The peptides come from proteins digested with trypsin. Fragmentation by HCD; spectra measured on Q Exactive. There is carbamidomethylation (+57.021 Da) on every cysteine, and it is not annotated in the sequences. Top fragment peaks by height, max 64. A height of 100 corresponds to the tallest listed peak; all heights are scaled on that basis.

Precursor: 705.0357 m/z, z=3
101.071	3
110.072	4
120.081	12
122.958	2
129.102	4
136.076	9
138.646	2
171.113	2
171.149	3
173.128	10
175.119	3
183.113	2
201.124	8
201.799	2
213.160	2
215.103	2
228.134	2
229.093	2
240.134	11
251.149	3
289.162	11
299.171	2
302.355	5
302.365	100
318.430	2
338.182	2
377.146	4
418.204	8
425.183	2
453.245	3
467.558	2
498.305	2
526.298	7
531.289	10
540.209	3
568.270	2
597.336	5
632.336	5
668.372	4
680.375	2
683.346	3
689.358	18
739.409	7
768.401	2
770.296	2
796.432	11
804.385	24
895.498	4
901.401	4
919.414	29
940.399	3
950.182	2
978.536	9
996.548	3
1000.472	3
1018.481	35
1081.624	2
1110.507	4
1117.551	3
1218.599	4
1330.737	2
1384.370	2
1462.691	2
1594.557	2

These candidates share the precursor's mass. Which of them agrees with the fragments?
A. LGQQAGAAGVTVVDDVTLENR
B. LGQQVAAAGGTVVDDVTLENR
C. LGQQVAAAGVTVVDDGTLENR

C

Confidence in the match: secure, 99%
Peaks accounted for:
* 101.071 = imm(Q)
* 171.113 = b2
* 173.128 = VT-CO internal
* 175.119 = y1
* 183.113 = VT-H2O internal
* 201.124 = VT internal
* 215.103 = VD internal
* 228.134 = QV internal
* 289.162 = y2
* 299.171 = b3
* 418.204 = y3
* 498.305 = a5
* 526.298 = b5
* 531.289 = y4
* 597.336 = b6
* 632.336 = y5
* 668.372 = b7
* 689.358 = y6
* 739.409 = b8
* 796.432 = b9
* 804.385 = y7
* 895.498 = b10
* 901.401 = y8-H2O
* 919.414 = y8
* 978.536 = b11-H2O
* 996.548 = b11
* 1000.472 = y9-H2O
* 1018.481 = y9
* 1117.551 = y10
* 1218.599 = y11